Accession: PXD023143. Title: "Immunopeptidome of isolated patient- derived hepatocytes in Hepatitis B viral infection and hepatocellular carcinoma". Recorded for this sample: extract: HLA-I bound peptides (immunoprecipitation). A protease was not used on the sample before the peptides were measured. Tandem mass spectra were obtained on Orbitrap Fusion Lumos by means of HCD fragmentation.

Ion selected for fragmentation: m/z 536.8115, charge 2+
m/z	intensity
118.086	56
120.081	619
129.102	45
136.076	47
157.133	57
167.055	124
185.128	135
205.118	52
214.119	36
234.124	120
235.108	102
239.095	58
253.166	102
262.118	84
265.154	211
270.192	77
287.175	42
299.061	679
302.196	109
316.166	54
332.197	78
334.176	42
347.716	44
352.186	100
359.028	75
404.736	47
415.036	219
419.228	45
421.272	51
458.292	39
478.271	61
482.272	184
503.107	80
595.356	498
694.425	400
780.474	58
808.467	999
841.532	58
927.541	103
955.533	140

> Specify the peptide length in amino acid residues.
The peptide is 9 residues long.

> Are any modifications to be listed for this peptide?
No, nothing to report.

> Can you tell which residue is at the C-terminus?
Valine, i.e. V.

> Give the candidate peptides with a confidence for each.
IRPDIVNFV
Certainty: very strong

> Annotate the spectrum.
y1 at 118.09; imm F at 120.08; int(VN) at 214.12; int(NF-CO) at 234.12; b2-NH3 at 253.17; int(NF) at 262.12; y2 at 265.15; b2 at 270.19; b6++ at 347.72; b7++ at 404.74; y4 at 478.27; b4 at 482.27; b5 at 595.36; b6 at 694.43; a7 at 780.47; b7 at 808.47; a8 at 927.54; b8 at 955.53

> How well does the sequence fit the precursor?
The calculated value is m/z 536.8111, and the resulting error is +0.7 ppm.